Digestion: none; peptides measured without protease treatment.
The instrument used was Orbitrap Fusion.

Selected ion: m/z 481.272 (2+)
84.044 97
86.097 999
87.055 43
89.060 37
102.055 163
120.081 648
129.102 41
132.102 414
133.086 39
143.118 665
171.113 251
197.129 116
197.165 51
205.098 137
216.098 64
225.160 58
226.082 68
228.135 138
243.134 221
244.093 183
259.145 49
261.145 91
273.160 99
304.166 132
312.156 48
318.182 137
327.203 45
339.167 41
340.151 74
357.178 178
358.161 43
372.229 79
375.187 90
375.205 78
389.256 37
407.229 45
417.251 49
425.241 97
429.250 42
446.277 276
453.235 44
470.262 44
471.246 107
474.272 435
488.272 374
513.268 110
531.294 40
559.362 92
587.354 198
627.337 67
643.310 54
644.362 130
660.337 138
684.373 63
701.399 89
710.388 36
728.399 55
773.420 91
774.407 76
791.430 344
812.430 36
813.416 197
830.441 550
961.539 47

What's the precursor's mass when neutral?
960.529 Da, i.e. (m/z − 1.00728) × 2.

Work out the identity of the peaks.
84.04 = imm. E-H2O; 86.10 = imm. L/I; 87.06 = imm. N; 102.06 = imm. E; 120.08 = imm. F; 132.10 = y1; 143.12 = a2; 171.11 = b2; 205.10 = internal-FG; 216.10 = internal-NE-CO; 226.08 = internal-NE-H2O; 228.14 = internal-LN; 243.13 = y2-H2O; 244.09 = internal-NE; 261.15 = y2; 304.17 = internal-FGV; 318.18 = b3; 327.20 = internal-VLN; 357.18 = y3-H2O; 358.16 = y3-NH3; 375.19 = y3; 375.21 = b4; 417.25 = internal-LFGV; 446.28 = a5; 470.26 = y4-H2O; 471.25 = y4-NH3; 474.27 = b5; 488.27 = y4; 559.36 = a6; 587.35 = b6; 627.34 = y6-NH3; 644.36 = y6; 684.37 = b7-NH3; 701.40 = b7; 773.42 = y7-H2O; 774.41 = y7-NH3; 791.43 = y7; 812.43 = b8-H2O; 813.42 = b8-NH3; 830.44 = b8; 961.54 = prec

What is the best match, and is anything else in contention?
{"GLFGVLNEI": "99%"}

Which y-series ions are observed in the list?
y1, y2, y3, y4, y6 and y7.

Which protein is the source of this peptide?
Aladin (AAAS, Q9NRG9), residues 88 to 96.

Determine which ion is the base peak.
The m/z 86.097 peak is imm. L/I, meaning the immonium ion of leucine or isoleucine.

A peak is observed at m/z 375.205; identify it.
The peak at m/z 375.205 is b4: the first 4 residues (GLFG), charge 1+.